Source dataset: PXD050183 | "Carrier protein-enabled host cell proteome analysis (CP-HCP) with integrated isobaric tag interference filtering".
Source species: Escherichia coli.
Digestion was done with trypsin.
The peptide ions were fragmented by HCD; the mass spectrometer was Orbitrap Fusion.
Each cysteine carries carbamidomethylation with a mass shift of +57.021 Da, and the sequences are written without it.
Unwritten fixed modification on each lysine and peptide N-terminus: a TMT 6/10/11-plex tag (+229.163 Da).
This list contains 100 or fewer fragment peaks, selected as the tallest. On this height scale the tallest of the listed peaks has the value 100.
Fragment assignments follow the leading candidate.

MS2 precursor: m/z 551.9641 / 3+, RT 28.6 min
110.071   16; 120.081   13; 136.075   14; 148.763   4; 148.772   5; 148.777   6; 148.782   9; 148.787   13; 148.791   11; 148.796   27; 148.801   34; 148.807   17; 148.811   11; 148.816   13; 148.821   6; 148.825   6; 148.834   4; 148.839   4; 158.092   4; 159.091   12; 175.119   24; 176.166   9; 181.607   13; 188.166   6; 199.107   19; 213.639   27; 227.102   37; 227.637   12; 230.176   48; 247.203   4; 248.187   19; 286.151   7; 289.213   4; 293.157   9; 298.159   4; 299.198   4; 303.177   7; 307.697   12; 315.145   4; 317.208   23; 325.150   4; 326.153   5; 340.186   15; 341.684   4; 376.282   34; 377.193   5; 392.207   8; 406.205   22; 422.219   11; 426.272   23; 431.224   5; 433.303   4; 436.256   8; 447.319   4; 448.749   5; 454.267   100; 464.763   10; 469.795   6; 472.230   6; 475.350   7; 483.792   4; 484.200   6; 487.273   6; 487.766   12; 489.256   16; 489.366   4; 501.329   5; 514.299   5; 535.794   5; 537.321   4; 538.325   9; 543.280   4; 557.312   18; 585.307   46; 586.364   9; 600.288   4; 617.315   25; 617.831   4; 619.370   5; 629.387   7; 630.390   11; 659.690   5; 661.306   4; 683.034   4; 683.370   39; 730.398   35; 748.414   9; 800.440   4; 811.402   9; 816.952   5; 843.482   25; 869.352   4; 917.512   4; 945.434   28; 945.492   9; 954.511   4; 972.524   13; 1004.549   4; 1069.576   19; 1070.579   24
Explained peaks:
| m/z | ion |
|---|---|
| 175.119 | y1 +R |
| 303.177 | y2 +Q |
| 489.256 | y3 +W |
| 617.315 | y4 +Q |
| 730.398 | y5 +L |
| 843.482 | y6 +I |
| 972.524 | y7 +E |
| 1069.576 | y8 +P |
| 317.208 | b1 +S |
| 454.267 | b2 +H |
| 227.637 | b2^2 |
| 585.307 | b3 +M |
| 293.157 | b3^2 |
| 341.684 | b4^2 +P |
| 811.402 | b5 +E |
| 406.205 | b5^2 |
| 158.092 | y1-NH3 |
| 286.151 | y2-NH3 |
| 472.230 | y3-NH3 |
| 600.288 | y4-NH3 |
| 954.511 | y7-H2O |
| 436.256 | b2-H2O |
| 289.213 | a1 |
| 426.272 | a2 |
| 557.312 | a3 |
| 340.186 | internal PEI |
| 110.071 | Imm-H |
| 159.091 | Imm-W |
| 1070.579 | y8 iso1 |
Ranked matches:
#1 SHMPEILQWQR (0.99)
Modified residues: only the fixed ones
Precursor mass error: +2.7 ppm
Bond coverage: 10 of 10
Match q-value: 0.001